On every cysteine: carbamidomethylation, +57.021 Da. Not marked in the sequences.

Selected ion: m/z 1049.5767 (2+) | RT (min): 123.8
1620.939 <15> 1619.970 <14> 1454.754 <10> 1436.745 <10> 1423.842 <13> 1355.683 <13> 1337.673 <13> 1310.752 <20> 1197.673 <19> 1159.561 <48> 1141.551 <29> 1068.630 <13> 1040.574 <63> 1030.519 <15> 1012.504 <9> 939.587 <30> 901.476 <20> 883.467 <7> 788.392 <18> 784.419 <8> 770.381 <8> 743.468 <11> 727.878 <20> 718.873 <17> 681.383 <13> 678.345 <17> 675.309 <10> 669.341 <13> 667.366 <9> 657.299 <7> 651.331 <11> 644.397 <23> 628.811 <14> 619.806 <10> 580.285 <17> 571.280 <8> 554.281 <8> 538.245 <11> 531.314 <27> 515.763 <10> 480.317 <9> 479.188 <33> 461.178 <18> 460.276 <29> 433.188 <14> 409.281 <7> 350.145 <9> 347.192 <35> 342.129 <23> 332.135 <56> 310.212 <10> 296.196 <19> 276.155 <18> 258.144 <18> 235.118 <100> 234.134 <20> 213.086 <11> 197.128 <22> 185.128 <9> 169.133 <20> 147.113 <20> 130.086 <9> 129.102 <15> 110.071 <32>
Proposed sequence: HPDEPVLLEEPVVLALAEK [secure, 99%]
Precursor mass error: +1.5 ppm | Residues whose order the peaks leave open: H1-P2, P5-V6
Peak labels: y1 +K 147.113, y2 +E 276.155, y3 +A 347.192, y4 +L 460.276, y5 +A 531.314, y6 +L 644.397, y7 +V 743.468, y9 +PV 939.587, y10 +E 1068.630, y11 +E 1197.673, y12 +L 1310.752, y13 +L 1423.842, y15 +PV 1619.970, b2 +HP 235.118, b3 +D 350.145, b4 +E 479.188, b6 +PV 675.309, b7 +L 788.392, b8 +L 901.476, b9 +E 1030.519, b9^2 515.763, b10 +E 1159.561, b10^2 580.285, b11^2 +P 628.811, b12 +V 1355.683, b12^2 678.345, b13 +V 1454.754, b13^2 727.878, b14^2 +L 784.419, y1-H2O 129.102, y1-NH3 130.086, y2-H2O 258.144, b3-H2O 332.135, b4-H2O 461.178, b6-H2O 657.299, b7-H2O 770.381, b8-H2O 883.467, b9-H2O 1012.504, b10-H2O 1141.551, b10-H2O^2 571.280, b11-H2O^2 619.806, b12-H2O 1337.673, b12-H2O^2 669.341, b13-H2O 1436.745, b13-H2O^2 718.873, precursor-H2O^2 1040.574, internal PV-CO 169.133, internal LA 185.128, internal PV 197.128, internal PD 213.086, internal PVV 296.196, internal PVL 310.212, internal PDE 342.129, internal PVVL 409.281, internal PVVLA 480.317, internal PDEPVL 651.331, internal PVLLEE 681.383, Imm-H 110.071

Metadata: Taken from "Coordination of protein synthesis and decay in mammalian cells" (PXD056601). The sample under study is from Mus musculus. Protein cleavage by trypsin. The spectra come from Orbitrap Exploris 480, and fragmentation was by HCD.